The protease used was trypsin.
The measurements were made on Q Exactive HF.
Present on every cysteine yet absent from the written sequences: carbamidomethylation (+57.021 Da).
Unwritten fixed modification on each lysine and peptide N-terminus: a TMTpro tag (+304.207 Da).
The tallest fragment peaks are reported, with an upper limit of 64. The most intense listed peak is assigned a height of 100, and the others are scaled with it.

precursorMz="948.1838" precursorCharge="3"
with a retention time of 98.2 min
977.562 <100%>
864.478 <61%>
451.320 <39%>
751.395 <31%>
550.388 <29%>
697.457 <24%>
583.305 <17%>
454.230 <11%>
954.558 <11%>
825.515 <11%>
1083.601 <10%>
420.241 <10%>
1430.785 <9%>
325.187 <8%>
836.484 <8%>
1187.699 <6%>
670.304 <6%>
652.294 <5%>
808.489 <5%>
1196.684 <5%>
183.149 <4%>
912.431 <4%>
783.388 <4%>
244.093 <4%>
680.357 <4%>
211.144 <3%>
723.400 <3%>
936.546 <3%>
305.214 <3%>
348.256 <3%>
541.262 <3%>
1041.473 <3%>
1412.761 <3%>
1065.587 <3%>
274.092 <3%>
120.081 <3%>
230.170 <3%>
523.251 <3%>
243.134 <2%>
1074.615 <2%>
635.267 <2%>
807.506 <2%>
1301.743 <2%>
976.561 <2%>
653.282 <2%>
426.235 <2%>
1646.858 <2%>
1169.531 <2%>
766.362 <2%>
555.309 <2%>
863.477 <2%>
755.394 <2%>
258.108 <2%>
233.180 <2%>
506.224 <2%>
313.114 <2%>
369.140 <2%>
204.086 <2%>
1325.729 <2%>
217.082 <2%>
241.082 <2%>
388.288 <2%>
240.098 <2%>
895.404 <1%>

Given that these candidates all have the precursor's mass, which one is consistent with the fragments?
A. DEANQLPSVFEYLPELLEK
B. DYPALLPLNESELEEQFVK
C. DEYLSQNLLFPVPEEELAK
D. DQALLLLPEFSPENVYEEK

Candidate B: DYPALLPLNESELEEQFVK. A count of matched b and y ions gives 2 for A, 20 for B, 2 for C and 2 for D.

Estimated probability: 0.99
Labelled peaks: 451.32 -> y1; 550.39 -> y2; 697.46 -> y3; 825.52 -> y4; 954.56 -> y5; 1083.60 -> y6; 1196.68 -> y7; 1325.73 -> y8; 1412.76 -> y9; 420.24 -> b1; 583.31 -> b2; 680.36 -> b3; 751.40 -> b4; 864.48 -> b5; 977.56 -> b6; 1074.62 -> b7; 1187.70 -> b8; 1301.74 -> b9; 1430.79 -> b10; 1646.86 -> b12; 807.51 -> y4-H2O; 808.49 -> y4-NH3; 936.55 -> y5-H2O; 1065.59 -> y6-H2O; 555.31 -> a2; 723.40 -> a4; 836.48 -> a5; 183.15 -> int(LP-CO); 211.14 -> int(LP); 217.08 -> int(ES); 240.10 -> int(EQ-H2O); 243.13 -> int(EL); 244.09 -> int(NE); 258.11 -> int(EQ); 325.19 -> int(PLN); 454.23 -> int(PLNE); 541.26 -> int(PLNES); 670.30 -> int(PLNESE); 120.08 -> imm. F; 305.21 -> intact tag